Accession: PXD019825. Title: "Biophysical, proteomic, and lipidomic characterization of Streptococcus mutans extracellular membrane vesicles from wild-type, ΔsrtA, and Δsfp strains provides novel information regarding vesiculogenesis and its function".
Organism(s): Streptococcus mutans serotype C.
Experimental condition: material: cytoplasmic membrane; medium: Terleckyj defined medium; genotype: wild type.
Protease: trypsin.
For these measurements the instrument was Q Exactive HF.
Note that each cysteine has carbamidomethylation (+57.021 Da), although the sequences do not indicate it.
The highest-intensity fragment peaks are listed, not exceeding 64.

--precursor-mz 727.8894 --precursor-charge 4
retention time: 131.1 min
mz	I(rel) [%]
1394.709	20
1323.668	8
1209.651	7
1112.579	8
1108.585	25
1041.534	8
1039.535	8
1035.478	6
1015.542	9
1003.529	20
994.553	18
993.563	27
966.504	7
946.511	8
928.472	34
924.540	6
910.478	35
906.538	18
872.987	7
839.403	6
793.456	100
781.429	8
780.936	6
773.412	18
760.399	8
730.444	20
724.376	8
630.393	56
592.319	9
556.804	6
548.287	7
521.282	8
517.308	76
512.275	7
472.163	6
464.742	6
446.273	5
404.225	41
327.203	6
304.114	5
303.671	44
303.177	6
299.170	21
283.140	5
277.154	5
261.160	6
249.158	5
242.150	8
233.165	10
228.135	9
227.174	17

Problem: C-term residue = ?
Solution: Arginine [R].

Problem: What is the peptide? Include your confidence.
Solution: AINLKEGDSLAAAFIANTDSIYILTQR
Match confidence: almost certain, 99%

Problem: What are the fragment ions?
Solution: 227.174: internal-IL, 228.135: internal-IN, 233.165: internal-FI-CO, 249.158: internal-IY-CO, 261.160: internal-FI, 277.154: internal-IY, 299.170: b3, 303.177: y2, 304.114: internal-TDS, 327.203: internal-LAAA, 404.225: y3, 464.742: b9(2+), 512.275: b10-H2O(2+), 517.308: y4, 521.282: b10(2+), 548.287: b11-NH3(2+), 556.804: b11(2+), 592.319: b12(2+), 630.393: y5, 793.456: y6, 906.538: y7, 928.472: b9, 946.511: y26(3+), 993.563: y8, 1108.585: y9, 1112.579: b11, 1209.651: y10, 1394.709: y12

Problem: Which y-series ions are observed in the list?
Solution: y2, y3, y4, y5, y6, y7, y8, y9, y10, y12 and y26.

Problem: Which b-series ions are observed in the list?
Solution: b3, b9, b10, b11 and b12.